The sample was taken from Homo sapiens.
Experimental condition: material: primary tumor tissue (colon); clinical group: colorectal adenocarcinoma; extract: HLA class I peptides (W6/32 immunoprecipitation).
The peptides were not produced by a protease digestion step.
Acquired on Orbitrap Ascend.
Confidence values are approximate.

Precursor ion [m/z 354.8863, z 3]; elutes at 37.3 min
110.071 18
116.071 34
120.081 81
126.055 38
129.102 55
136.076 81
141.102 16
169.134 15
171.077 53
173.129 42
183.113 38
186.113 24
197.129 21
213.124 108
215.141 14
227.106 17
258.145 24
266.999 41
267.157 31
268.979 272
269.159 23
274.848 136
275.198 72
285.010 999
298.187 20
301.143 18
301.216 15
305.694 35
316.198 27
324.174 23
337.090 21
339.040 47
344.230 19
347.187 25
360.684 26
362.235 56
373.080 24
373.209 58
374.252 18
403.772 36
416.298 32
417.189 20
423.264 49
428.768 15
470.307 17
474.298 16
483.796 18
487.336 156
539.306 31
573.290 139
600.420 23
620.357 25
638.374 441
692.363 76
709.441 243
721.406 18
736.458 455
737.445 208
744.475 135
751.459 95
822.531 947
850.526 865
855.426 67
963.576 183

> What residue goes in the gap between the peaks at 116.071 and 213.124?
That is a gap of 97.053, so it matches proline (P) (residue mass 97.053).

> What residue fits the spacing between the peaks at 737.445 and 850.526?
Gap: 113.081 | Match: leucine or isoleucine (L/I) | Residue mass: 113.084

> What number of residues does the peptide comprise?
The peptide has 9 residues.

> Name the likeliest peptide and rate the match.
VPRERVLPP (firm, 98%)

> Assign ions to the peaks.
y1	116.07
y2	213.12
y8	963.58
b2	197.13
b5	638.37
b6	737.45
b7	850.53
b8++	474.30
a2	169.13
a7	822.53
internal PRER	539.31
internal PRERVL	751.46